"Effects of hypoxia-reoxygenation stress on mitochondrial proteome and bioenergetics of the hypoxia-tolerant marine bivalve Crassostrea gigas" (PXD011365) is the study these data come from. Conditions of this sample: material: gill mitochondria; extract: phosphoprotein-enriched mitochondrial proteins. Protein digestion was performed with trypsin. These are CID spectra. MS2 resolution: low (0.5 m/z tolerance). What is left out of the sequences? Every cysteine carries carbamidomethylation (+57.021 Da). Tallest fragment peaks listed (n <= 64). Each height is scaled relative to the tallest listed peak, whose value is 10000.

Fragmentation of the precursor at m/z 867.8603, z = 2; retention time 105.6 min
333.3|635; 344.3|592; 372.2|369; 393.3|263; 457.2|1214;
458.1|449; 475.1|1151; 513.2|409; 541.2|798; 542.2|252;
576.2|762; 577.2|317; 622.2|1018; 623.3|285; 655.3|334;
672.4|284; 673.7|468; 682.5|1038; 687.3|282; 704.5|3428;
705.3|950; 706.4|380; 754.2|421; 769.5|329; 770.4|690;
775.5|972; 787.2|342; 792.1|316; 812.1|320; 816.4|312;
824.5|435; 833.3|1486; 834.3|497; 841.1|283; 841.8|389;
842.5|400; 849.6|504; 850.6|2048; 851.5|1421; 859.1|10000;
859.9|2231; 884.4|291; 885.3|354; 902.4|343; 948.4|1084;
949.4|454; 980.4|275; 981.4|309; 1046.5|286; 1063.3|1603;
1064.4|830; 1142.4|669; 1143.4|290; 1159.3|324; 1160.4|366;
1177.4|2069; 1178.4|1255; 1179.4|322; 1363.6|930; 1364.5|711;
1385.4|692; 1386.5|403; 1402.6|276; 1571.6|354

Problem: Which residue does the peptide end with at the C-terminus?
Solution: Lysine, written K.

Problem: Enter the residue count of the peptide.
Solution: 13 residues long.

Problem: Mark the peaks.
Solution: {"859.1": "parent-H2O^2+", "1177.4": "y9", "1063.3": "y8", "833.3": "y6", "1178.4": "y9 isotope", "475.1": "y7^2+", "948.4": "y7", "682.5": "y10^2+", "775.5": "y11^2+", "705.3": "y5", "1363.6": "y10", "1064.4": "y8 isotope", "541.2": "b4-NH3", "576.2": "y4", "1364.5": "y10 isotope", "1385.4": "b11-NH3", "770.4": "b6-NH3", "1142.4": "b9-NH3", "344.3": "a3", "834.3": "y6 isotope", "949.4": "y7 isotope", "1386.5": "b11-NH3 isotope", "706.4": "y5 isotope", "372.2": "b3", "1160.4": "y9-NH3", "885.3": "b7-NH3", "1571.6": "b12-NH3", "902.4": "b7", "787.2": "b6", "655.3": "b5-NH3", "1159.3": "b9", "577.2": "y4 isotope", "816.4": "y6-NH3", "884.4": "b7-H2O", "1143.4": "b9-NH3 isotope", "687.3": "y5-H2O", "1402.6": "b11", "542.2": "b4-NH3 isotope"}

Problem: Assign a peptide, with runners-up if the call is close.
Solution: {"QGWWNDDQENEWK": "99%"}

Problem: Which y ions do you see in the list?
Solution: y4, y5, y6, y7, y8, y9, y10 and y11.

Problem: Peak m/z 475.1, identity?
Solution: The peak at m/z 475.1 comes from y7^2+, that is, the last 7 residues (DQENEWK), charge 2+.

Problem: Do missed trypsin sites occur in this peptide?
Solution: No site was missed.

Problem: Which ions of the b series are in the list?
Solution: b3, b6, b7, b9 and b11.